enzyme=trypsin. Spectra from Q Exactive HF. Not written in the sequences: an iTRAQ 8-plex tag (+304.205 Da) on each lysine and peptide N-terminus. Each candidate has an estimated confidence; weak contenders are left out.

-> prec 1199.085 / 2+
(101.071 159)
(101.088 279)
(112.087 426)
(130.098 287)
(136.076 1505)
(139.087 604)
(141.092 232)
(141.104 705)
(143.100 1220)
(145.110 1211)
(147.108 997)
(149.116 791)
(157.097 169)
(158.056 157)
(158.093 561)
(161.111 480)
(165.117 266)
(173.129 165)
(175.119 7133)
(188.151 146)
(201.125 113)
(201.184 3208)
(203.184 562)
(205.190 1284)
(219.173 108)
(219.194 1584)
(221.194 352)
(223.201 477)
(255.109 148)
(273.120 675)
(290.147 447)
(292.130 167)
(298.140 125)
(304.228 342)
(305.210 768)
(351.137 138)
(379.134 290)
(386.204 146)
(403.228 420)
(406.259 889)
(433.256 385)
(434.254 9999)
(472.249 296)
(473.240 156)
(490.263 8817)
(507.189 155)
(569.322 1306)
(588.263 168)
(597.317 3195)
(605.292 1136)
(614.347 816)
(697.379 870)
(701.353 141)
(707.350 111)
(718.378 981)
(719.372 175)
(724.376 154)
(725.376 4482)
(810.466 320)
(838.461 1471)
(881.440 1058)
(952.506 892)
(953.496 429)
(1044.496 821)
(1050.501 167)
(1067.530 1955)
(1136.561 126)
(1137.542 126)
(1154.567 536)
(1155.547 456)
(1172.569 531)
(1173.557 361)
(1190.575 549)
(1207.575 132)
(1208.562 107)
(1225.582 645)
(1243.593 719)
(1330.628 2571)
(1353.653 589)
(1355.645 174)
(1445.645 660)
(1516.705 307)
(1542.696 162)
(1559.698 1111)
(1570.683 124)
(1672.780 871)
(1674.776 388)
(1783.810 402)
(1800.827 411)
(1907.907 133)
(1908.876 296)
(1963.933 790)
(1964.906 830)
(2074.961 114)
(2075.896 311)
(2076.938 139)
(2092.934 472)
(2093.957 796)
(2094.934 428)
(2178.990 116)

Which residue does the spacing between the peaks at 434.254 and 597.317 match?
It works out to 163.063, which fits tyrosine (Y) (residue mass 163.063).

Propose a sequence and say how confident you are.
EYQLNDSAQYYLDSLDR
Certainty: 90%

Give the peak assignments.
175.12: y1
290.15: y2
403.23: y3
490.26: y4
605.29: y5
718.38: y6
881.44: y7
1044.50: y8
1172.57: y9
1243.59: y10
1330.63: y11
1445.65: y12
1559.70: y13
1672.78: y14
1800.83: y15
1963.93: y16
434.25: b1
597.32: b2
725.38: b3
838.46: b4
952.51: b5
1067.53: b6
1154.57: b7
1225.58: b8
1353.65: b9
1516.71: b10
1907.91: b13
158.09: y1-NH3
273.12: y2-NH3
386.20: y3-NH3
472.25: y4-H2O
473.24: y4-NH3
588.26: y5-NH3
701.35: y6-NH3
1155.55: y9-NH3
1542.70: y13-NH3
1783.81: y15-NH3
1050.50: b6-NH3
1136.56: b7-H2O
1137.54: b7-NH3
1207.58: b8-H2O
1208.56: b8-NH3
406.26: a1
569.32: a2
697.38: a3
810.47: a4
1190.58: prec-NH3 2+
173.13: int. SL-CO
201.13: int. SL
292.13: int. YQ
101.07: imm(Q)
112.09: imm(R-NH3)
136.08: imm(Y)
305.21: intact tag